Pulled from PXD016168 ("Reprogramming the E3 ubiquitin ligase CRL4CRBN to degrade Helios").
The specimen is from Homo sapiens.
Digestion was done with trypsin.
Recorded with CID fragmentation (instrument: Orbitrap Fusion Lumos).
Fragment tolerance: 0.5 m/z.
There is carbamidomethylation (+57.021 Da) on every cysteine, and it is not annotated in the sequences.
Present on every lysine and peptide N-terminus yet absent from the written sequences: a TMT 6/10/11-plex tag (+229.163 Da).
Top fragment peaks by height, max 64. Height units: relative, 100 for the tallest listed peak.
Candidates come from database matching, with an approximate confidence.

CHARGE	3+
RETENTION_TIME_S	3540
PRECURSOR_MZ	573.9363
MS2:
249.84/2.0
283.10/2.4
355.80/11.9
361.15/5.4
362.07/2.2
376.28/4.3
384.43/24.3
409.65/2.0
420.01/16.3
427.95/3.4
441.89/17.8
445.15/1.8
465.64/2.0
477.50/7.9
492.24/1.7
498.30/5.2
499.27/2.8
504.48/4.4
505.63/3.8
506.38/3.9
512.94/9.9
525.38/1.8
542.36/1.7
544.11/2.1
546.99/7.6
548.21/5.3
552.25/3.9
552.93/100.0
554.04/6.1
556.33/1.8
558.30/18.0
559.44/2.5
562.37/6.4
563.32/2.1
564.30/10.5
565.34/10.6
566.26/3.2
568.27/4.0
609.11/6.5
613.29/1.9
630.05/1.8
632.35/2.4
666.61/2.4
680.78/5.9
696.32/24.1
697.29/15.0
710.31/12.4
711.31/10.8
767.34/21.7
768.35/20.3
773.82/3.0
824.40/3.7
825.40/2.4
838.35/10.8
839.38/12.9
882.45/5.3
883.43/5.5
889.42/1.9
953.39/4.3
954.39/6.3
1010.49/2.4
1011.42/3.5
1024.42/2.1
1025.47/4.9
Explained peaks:
| m/z | ion |
|---|---|
| 355.80 | y5 2+ |
| 361.15 | y2 |
| 384.43 | y6 2+ |
| 420.01 | y7 2+ |
| 441.89 | b5 2+ |
| 498.30 | y3 |
| 512.94 | y8 2+ |
| 565.34 | b3 |
| 566.26 | b3 13C |
| 613.29 | y4 |
| 696.32 | b4 |
| 710.31 | y5 |
| 767.34 | y6 |
| 838.35 | y7 |
| 882.45 | b5 |
| 953.39 | b6 |
| 1010.49 | b7 |
| 1024.42 | y8 |
Candidate: TM[Oxidation]SMWAGPDHWR (prob. 0.95)
Monoisotopic mass: 1718.7860 Da
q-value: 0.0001
Precursor neutral mass: 1718.787 Da
Order not fixed by the main ion series: T1-S3, W11-R12